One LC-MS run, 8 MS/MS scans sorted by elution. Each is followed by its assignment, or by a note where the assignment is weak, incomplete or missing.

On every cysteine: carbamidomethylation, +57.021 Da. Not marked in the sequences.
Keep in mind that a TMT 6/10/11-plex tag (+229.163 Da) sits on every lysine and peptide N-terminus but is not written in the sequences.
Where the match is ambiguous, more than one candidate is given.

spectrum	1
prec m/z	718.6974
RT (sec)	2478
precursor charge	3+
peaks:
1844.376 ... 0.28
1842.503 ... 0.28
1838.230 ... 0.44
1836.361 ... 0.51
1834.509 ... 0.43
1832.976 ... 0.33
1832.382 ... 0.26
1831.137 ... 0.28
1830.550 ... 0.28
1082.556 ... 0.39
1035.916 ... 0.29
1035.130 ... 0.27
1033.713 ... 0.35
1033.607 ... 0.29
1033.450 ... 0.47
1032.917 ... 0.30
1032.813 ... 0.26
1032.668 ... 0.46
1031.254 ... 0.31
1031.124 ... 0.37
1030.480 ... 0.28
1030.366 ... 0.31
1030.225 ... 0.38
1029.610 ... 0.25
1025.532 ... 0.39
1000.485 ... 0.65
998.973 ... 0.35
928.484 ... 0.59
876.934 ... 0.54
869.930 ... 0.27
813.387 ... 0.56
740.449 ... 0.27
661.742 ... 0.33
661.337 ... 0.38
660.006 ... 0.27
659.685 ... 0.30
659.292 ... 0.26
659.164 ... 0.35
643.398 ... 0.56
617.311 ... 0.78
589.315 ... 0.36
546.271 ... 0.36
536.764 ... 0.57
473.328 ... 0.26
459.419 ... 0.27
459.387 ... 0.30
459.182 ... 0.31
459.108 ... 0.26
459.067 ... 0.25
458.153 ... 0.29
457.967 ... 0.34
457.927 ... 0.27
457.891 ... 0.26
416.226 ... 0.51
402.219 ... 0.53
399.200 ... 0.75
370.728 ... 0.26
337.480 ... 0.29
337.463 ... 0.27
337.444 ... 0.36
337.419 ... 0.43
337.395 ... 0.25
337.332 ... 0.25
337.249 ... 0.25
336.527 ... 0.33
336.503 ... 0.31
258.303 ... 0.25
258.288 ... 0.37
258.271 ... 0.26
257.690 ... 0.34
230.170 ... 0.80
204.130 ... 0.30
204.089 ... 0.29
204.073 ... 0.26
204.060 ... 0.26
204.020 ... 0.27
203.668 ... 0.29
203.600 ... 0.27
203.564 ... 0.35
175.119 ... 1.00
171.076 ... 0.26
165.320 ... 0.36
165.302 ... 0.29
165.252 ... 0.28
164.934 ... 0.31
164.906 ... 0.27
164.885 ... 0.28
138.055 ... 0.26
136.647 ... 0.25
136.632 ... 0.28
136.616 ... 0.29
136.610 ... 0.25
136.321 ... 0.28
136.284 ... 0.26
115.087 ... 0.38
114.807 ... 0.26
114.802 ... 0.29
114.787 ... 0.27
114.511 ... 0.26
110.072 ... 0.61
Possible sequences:
1) GDSGAP[+15.9949]GERGPP[+15.9949]GTAGIP[+15.9949]GAR - very low, 35%
Marked peaks:
175.119: y1
416.226: y4
928.484: y10
1025.532: y11
1082.556: y12
876.934: y19^2+
402.219: b2
546.271: b4
617.311: b5
536.764: b9^2+
813.387: b16^2+
869.930: b17^2+
399.200: y4-NH3
589.315: a5
230.170: tag ion

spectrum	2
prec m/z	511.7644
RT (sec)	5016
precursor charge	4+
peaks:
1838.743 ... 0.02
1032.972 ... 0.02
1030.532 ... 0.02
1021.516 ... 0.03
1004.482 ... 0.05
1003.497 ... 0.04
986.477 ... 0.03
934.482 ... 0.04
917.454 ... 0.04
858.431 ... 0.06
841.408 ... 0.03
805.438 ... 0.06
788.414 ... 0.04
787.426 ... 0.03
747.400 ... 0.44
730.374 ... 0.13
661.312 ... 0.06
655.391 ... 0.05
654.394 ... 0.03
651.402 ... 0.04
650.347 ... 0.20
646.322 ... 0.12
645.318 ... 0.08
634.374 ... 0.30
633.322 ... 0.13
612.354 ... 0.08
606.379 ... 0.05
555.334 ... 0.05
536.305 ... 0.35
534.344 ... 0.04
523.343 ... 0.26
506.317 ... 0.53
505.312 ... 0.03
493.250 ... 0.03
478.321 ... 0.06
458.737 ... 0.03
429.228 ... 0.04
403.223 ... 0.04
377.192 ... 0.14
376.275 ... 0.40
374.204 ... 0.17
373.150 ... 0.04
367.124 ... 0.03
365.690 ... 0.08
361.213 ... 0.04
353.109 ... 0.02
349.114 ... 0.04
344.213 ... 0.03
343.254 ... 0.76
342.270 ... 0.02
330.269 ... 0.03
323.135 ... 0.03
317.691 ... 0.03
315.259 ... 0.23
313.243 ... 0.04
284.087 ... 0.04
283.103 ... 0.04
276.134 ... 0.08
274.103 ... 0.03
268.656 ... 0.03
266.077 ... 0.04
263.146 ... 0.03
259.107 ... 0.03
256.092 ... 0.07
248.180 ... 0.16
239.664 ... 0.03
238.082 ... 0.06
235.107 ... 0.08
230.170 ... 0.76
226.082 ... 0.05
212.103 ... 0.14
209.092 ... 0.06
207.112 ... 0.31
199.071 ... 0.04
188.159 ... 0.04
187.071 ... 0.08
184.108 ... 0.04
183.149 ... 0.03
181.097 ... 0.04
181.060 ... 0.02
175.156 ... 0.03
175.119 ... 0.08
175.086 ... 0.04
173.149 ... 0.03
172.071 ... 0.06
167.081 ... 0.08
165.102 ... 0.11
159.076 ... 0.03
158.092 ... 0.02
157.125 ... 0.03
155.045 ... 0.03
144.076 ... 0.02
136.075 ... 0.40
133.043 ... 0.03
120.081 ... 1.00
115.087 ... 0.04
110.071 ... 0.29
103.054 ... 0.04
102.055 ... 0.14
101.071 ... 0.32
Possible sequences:
1) IYQNGESFQPNCK selected as M+1 - very high, 99%
Calculated monoisotopic mass: 2042.0297 Da; Matched intensity: 72%; Cleavages seen: 10 of 12; Protein match: CCN family member 1 (Ccn1, P18406)
Marked peaks:
376.275: y1
536.305: y2
268.656: y2^2+
650.347: y3
747.400: y4
374.204: y4^2+
343.254: b1
506.317: b2
634.374: b3
805.438: b5
934.482: b6
1021.516: b7
633.322: y3-NH3
730.374: y4-NH3
365.690: y4-NH3^2+
858.431: y5-NH3
787.426: b5-H2O
788.414: b5-NH3
917.454: b6-NH3
1003.497: b7-H2O
1004.482: b7-NH3
315.259: a1
478.321: a2
606.379: a3
144.076: NG-CO internal
159.076: GE-CO internal
172.071: NG internal
184.108: PN-CO internal
187.071: GE internal
207.112: SF-CO internal
212.103: PN internal
235.107: SF internal
256.092: GES-H2O internal
274.103: GES internal
276.134: FQ internal
101.071: immonium Q
102.055: immonium E
120.081: immonium F
133.043: immonium C(cam)
136.075: immonium Y
230.170: tag ion

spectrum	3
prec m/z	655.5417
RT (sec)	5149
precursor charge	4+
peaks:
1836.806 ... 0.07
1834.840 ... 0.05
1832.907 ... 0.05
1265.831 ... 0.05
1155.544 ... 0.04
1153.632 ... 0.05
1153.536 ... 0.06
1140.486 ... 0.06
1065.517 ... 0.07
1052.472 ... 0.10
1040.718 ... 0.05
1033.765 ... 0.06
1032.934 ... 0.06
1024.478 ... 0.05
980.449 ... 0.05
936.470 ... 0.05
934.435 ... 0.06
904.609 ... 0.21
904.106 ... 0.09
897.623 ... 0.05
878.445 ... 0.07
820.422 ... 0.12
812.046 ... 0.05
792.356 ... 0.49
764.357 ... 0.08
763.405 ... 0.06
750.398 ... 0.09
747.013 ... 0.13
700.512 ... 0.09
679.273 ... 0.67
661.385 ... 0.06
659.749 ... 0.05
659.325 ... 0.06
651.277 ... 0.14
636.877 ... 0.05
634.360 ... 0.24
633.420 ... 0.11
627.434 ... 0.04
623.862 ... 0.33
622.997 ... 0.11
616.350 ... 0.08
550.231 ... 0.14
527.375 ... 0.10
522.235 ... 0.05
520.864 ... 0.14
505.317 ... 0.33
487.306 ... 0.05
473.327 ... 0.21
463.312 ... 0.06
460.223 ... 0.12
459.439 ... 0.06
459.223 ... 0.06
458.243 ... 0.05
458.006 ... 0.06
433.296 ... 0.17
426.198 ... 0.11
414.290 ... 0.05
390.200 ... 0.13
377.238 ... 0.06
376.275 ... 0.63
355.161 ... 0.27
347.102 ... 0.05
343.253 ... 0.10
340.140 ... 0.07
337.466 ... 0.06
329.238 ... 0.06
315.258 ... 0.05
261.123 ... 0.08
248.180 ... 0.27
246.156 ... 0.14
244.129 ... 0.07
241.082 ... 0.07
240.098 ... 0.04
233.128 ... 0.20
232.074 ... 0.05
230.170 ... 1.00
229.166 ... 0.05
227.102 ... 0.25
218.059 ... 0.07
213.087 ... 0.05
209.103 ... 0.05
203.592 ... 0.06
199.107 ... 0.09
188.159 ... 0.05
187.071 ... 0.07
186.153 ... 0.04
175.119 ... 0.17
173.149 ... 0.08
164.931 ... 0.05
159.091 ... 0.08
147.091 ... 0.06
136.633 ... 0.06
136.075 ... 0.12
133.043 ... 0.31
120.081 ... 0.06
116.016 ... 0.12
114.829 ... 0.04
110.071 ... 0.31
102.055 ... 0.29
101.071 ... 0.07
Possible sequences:
1) CCELPYPEQACCGEEEK selected as M+2 - very high, 99%
Calculated monoisotopic mass: 2616.1370 Da; Matched intensity: 47%; Cleavages seen: 12 of 16
Marked peaks:
376.275: y1
505.317: y2
634.360: y3
763.405: y4
820.422: y5
980.449: y6
1140.486: y7
390.200: b1
550.231: b2
679.273: b3
792.356: b4
1052.472: b6
487.306: y2-H2O
616.350: y3-H2O
522.235: a2
651.277: a3
764.357: a4
1024.478: a6
347.102: CGE internal
355.161: PEQ internal
426.198: PEQA internal
101.071: immonium Q
102.055: immonium E
133.043: immonium C(cam)
136.075: immonium Y
230.170: tag ion

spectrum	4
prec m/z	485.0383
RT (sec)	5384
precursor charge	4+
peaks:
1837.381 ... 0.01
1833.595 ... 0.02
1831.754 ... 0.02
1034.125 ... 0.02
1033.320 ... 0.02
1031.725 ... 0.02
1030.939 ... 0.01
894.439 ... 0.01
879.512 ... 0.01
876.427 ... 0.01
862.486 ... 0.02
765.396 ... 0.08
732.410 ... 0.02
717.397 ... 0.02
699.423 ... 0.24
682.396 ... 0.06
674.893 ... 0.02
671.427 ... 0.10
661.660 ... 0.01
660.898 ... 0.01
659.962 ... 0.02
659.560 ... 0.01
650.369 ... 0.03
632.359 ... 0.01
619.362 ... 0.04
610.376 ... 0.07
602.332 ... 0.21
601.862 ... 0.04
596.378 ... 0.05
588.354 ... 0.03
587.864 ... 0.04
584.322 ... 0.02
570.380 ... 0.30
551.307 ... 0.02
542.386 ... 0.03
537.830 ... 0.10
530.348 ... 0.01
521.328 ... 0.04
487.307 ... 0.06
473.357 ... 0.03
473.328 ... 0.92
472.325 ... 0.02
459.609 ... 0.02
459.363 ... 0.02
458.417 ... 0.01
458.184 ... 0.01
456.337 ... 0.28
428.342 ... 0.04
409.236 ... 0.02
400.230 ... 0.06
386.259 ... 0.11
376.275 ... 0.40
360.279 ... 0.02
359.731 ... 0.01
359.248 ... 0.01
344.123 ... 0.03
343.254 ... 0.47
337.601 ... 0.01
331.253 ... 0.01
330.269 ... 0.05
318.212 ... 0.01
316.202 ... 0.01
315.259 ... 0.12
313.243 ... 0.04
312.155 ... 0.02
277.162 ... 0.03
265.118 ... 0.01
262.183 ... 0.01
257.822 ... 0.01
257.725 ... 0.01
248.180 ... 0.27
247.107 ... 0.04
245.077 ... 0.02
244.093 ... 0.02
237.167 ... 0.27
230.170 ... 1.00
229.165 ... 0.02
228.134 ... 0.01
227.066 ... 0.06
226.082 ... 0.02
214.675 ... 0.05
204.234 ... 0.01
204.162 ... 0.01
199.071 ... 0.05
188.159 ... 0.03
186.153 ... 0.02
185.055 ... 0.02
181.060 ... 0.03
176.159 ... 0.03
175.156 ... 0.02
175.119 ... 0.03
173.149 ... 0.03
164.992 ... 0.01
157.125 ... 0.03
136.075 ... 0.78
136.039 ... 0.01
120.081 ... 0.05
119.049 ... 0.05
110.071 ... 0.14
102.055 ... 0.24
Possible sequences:
1) LINEYKEDPK selected as M+1 - very high, 99%
Calculated monoisotopic mass: 1935.1286 Da; Matched intensity: 77%; Cleavages seen: 9 of 9; Protein match: Proteasome adapter and scaffold protein ECM29 (Ecpas, Q6PDI5)
Marked peaks:
376.275: y1
473.328: y2
237.167: y2^2+
588.354: y3
717.397: y4
537.830: y5^2+
619.362: y6^2+
343.254: b1
456.337: b2
570.380: b3
699.423: b4
862.486: b5
610.376: b6^2+
674.893: b7^2+
732.410: b8^2+
359.248: y1-NH3
682.396: b4-NH3
601.862: b6-NH3^2+
315.259: a1
428.342: a2
542.386: a3
671.427: a4
226.082: NE-H2O internal
227.066: ED-H2O internal
228.134: IN internal
244.093: NE internal
245.077: ED internal
487.307: KE internal
521.328: YK internal
584.322: KED-H2O internal
602.332: KED internal
632.359: EYK-H2O internal
650.369: EYK internal
765.396: YKED internal
102.055: immonium E
136.075: immonium Y
230.170: tag ion

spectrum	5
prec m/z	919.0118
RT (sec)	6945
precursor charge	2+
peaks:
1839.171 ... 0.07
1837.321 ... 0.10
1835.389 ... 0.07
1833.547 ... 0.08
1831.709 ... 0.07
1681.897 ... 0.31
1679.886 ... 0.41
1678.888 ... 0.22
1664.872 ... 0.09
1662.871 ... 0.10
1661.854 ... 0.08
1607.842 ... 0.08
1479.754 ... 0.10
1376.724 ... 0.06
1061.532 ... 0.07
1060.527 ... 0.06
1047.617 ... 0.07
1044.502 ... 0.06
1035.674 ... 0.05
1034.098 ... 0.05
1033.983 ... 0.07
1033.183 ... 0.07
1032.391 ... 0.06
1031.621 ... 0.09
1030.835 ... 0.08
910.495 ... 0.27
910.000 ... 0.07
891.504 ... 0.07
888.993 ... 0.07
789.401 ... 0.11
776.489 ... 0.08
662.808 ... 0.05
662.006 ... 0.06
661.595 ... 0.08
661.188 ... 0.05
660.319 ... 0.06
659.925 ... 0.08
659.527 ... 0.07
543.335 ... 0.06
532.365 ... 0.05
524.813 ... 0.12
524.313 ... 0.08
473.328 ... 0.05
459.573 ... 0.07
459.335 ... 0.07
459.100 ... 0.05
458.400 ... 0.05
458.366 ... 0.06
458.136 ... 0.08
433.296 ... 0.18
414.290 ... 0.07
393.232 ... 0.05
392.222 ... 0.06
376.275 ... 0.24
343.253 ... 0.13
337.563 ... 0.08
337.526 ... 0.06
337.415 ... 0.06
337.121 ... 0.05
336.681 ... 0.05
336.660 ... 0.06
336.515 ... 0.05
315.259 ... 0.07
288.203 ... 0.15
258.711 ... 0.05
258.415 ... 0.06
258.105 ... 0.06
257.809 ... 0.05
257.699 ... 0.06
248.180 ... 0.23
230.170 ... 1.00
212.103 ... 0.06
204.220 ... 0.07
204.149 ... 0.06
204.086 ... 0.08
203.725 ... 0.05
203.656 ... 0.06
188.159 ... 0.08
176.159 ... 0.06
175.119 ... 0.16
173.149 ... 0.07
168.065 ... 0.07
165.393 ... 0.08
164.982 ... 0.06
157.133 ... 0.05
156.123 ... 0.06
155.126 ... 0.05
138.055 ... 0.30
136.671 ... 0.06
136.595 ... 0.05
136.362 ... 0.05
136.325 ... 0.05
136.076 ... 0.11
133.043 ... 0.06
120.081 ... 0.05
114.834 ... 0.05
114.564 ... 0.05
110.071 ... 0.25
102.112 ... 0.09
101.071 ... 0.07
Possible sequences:
1) LAEMDRDLMVGK selected as M+1 - high, 90%
Calculated monoisotopic mass: 1835.0051 Da; Matched intensity: 28%; Cleavages seen: 8 of 11; Protein match: Protein LZIC (Lzic, Q8K3C3)
Marked peaks:
376.275: y1
433.296: y2
532.365: y3
776.489: y5
1047.617: y7
524.313: y7^2+
343.253: b1
414.290: b2
543.335: b3
789.401: b5
1060.527: b7
315.259: a1
910.000: parent-NH3^2+
230.170: tag ion
524.813: y7^2+ 13C
910.495: parent-NH3^2+ 13C
1061.532: b7 13C

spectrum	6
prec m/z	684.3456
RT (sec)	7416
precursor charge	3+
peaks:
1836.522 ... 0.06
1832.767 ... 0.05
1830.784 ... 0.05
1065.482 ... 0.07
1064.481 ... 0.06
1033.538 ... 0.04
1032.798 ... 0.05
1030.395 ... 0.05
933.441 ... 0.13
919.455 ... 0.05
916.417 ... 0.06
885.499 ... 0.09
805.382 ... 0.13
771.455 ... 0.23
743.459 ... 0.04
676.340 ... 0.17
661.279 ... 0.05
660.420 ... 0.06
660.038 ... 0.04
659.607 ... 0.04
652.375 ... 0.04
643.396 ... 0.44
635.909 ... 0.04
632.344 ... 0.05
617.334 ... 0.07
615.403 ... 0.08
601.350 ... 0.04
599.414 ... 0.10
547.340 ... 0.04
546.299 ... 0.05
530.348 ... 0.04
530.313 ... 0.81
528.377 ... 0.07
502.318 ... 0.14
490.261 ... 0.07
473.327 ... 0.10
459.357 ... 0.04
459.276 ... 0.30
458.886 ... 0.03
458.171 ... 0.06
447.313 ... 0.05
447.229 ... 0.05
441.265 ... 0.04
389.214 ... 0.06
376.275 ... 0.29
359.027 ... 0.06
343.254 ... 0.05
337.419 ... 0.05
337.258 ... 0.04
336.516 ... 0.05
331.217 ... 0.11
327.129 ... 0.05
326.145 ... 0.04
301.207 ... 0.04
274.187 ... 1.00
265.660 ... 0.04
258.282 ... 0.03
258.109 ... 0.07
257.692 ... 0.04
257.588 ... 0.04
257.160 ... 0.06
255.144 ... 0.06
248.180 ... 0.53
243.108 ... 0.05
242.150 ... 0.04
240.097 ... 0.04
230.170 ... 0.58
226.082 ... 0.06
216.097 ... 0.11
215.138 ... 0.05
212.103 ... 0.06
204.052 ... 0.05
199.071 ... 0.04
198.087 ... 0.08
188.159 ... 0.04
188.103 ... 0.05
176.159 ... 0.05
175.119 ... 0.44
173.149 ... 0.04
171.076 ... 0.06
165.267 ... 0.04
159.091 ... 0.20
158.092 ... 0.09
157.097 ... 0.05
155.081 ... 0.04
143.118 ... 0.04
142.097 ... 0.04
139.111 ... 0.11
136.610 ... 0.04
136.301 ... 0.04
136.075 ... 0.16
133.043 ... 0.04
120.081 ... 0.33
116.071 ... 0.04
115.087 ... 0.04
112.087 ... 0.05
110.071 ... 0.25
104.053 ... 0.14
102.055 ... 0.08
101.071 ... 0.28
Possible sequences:
1) TQALQNTMQEWTDVR selected as M+1 - very high, 99%
Calculated monoisotopic mass: 2049.0152 Da; Matched intensity: 59%; Cleavages seen: 14 of 14; Protein match: GRB2-associated-binding protein 2 (Gab2, Q9Z1S8)
Marked peaks:
175.119: y1
274.187: y2
389.214: y3
490.261: y4
676.340: y5
805.382: y6
933.441: y7
1064.481: y8
331.217: b1
459.276: b2
530.313: b3
643.396: b4
771.455: b5
885.499: b6
158.092: y1-NH3
257.160: y2-NH3
916.417: y7-NH3
441.265: b2-H2O
502.318: a3
615.403: a4
743.459: a5
188.103: NT-CO internal
198.087: NT-H2O internal
216.097: NT internal
240.097: QE-H2O internal
242.150: LQ internal
243.108: QN internal
258.109: QE internal
101.071: immonium Q
102.055: immonium E
104.053: immonium M
112.087: immonium R-NH3
159.091: immonium W
230.170: tag ion
1065.482: y8 13C

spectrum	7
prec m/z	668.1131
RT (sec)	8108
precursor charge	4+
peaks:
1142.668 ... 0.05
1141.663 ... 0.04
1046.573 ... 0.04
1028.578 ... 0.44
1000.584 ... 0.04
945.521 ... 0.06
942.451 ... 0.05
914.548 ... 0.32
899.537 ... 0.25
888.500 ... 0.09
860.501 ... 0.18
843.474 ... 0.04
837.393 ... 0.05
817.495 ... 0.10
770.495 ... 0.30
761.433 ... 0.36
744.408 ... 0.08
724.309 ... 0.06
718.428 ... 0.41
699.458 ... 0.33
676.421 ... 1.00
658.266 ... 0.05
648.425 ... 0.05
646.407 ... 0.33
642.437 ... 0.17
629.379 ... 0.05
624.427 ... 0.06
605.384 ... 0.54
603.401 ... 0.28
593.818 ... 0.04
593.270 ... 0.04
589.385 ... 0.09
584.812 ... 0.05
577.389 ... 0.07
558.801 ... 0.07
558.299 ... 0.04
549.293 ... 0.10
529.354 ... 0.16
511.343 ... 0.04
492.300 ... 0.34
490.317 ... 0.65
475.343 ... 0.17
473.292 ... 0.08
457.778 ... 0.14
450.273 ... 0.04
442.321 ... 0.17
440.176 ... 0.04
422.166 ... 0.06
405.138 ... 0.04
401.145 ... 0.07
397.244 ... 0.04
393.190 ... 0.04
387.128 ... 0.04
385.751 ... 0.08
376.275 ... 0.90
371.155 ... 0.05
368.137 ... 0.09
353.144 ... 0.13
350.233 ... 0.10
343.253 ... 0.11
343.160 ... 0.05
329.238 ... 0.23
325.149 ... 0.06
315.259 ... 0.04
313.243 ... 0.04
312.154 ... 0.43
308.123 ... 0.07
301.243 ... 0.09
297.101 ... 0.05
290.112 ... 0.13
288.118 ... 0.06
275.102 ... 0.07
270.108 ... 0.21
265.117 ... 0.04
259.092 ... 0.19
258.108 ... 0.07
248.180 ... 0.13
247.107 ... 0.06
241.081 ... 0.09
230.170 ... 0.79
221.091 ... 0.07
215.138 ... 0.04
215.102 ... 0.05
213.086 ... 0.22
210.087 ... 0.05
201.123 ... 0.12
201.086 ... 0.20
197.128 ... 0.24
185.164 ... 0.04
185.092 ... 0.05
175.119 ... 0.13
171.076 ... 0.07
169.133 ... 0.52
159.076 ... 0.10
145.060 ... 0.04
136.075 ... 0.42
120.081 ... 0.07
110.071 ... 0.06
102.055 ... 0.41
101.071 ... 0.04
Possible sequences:
1) VYLAPDGTSAEYGSIPVDINK selected as M+2 - very high, 99%
Calculated monoisotopic mass: 2666.4209 Da; Matched intensity: 52%; Cleavages seen: 13 of 20
Marked peaks:
376.275: y1
490.317: y2
603.401: y3
718.428: y4
817.495: y5
914.548: y6
457.778: y6^2+
329.238: b1
492.300: b2
605.384: b3
676.421: b4
888.500: b6
945.521: b7
1046.573: b8
473.292: y2-NH3
301.243: a1
577.389: a3
648.425: a4
860.501: a6
270.108: PDG internal
288.118: SAE internal
290.112: YGS-H2O internal
308.123: YGS internal
312.154: PVD internal
343.160: DIN internal
371.155: PDGT internal
397.244: SIPV internal
102.055: immonium E
136.075: immonium Y
230.170: tag ion

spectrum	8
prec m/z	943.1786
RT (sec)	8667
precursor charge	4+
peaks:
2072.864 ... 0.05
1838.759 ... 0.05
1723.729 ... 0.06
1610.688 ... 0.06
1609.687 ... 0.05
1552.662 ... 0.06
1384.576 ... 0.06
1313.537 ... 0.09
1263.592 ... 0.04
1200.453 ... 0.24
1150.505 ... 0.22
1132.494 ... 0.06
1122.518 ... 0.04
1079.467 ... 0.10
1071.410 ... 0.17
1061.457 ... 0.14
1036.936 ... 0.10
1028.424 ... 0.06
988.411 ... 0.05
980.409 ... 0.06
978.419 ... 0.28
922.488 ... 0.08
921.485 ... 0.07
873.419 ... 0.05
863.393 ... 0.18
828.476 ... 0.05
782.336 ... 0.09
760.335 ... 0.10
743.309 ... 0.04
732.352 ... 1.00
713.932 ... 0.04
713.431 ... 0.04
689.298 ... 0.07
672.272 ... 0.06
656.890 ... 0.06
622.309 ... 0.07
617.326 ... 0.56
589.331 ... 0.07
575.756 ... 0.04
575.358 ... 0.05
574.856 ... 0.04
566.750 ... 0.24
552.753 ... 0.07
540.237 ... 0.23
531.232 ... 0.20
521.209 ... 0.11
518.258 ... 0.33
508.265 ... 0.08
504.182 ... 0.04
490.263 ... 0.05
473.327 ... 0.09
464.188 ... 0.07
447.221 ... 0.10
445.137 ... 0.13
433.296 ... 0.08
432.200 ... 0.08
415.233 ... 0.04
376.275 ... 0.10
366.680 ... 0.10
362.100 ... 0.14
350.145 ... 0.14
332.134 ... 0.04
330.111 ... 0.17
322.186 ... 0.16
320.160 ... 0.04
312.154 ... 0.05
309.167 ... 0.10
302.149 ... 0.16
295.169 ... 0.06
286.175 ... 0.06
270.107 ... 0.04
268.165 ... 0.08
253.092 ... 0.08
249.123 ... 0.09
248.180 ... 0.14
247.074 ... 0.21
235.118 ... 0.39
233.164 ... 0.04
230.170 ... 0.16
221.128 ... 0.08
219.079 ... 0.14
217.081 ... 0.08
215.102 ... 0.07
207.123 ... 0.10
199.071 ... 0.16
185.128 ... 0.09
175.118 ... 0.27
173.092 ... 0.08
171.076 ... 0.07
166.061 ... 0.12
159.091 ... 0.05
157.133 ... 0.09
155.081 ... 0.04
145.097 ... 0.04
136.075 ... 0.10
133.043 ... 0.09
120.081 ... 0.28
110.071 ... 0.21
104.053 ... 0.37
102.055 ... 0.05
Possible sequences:
1) GCAVDMDTALATFIPHDNGPAAIEECCNWFR selected as M+2 - very high, 99%
Calculated monoisotopic mass: 3766.6839 Da; Matched intensity: 73%; Cleavages seen: 24 of 30; Protein match: Glycogen debranching enzyme (Agl, F8VPN4)
Marked peaks:
175.118: y1
322.186: y2
508.265: y3
622.309: y4
782.336: y5
1071.410: y7
1200.453: y8
1313.537: y9
1384.576: y10
1552.662: y12
1609.687: y13
1723.729: y14
1838.759: y15
988.411: y16^2+
2072.864: y17
1036.936: y17^2+
447.221: b2
518.258: b3
617.326: b4
732.352: b5
863.393: b6
978.419: b7
1079.467: b8
1150.505: b9
1263.592: b10
1028.424: y17-NH3^2+
1061.457: b8-H2O
1132.494: b9-H2O
490.263: a3
589.331: a4
145.097: TA-CO internal
155.081: GP internal
157.133: AL-CO internal
173.092: TA internal
185.128: AL internal
199.071: DT-H2O internal
207.123: PH-CO internal
215.102: VD internal
217.081: DT internal
219.079: DM-CO internal
221.128: TF-CO internal
235.118: PH internal
247.074: DM internal
249.123: TF internal
253.092: HD internal
268.165: TAL-H2O internal
286.175: TAL internal
302.149: ATF-H2O internal
320.160: ATF internal
350.145: PHD internal
362.100: DMD internal
464.188: PHDN internal
521.209: PHDNG internal
102.055: immonium E
104.053: immonium M
110.071: immonium H
120.081: immonium F
133.043: immonium C(cam)
159.091: immonium W
230.170: tag ion
1610.688: y13 13C

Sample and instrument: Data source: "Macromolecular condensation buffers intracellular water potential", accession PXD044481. In terms of species, the sample is from Mus musculus. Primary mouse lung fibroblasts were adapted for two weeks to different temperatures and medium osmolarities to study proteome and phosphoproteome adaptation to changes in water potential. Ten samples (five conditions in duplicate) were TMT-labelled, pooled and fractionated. Conditions of this sample: material: primary lung fibroblasts; tmt channels: control, hypoosmotic, hyperosmotic, low temperature, high temperature (duplicates) mixed in one run. The peptides come from proteins digested with trypsin. Recorded with HCD fragmentation (instrument: Q Exactive).